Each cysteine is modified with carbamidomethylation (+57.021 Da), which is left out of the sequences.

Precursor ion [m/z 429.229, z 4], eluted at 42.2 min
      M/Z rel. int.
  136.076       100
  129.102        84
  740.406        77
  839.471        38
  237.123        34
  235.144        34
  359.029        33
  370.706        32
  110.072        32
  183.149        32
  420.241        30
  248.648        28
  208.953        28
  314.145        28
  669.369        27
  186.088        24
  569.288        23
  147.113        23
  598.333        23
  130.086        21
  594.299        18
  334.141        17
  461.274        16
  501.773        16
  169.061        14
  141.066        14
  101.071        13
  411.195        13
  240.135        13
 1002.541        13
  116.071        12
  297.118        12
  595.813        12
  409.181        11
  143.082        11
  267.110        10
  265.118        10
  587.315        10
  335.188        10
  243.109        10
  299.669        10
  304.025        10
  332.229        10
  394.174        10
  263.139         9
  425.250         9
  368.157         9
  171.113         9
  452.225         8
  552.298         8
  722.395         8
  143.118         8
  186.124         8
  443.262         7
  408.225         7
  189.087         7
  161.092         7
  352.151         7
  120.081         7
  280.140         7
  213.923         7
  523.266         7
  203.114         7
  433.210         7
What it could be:
  ANQPISTYVAAHEGKK	99%
Chemical formula: C75H120N22O24
Share of listed intensity explained: 77%
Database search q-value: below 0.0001
Protein match: Phospho-N-acetylmuramoyl-pentapeptide-transferase (mraY, A0AAI8MKL1)
Measured neutral mass: 1712.887 Da
Order taken from the database: A1-N2, G14-K15
What each peak is: immonium Y (136.076); y1-H2O (129.102); y7 (740.406); y8 (839.471); internal TY-CO (237.123); internal YV-CO (235.144); y7(2+) (370.706); immonium H (110.072); y8(2+) (420.241); b3 (314.145); y6 (669.369); b2 (186.088); y1 (147.113); y5 (598.333); y1-NH3 (130.086); internal STY-H2O (334.141); y4 (461.274); y9(2+) (501.773); b2-NH3 (169.061); immonium Q (101.071); b4 (411.195); y9 (1002.541); b3-NH3 (297.118); y11(2+) (595.813); internal AAHE (409.181); internal AA (143.082); internal HE (267.110); internal TY (265.118); y6(2+) (335.188); internal NQ (243.109); y5(2+) (299.669); y3 (332.229); b4-NH3 (394.174); internal YV (263.139); internal VA (171.113); internal HEGK (452.225); y10(2+) (552.298); y7-H2O (722.395); internal VA-CO (143.118); internal GK (186.124); y4-H2O (443.262); internal ST (189.087); internal ST-CO (161.092); internal STY (352.151); internal AAH (280.140); b15(3+) (523.266)

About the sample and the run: Taxonomy: Helicobacter cinaedi CCUG 18818 = ATCC BAA-847. Proteolysis was carried out with trypsin. Which instrument? Q Exactive HF.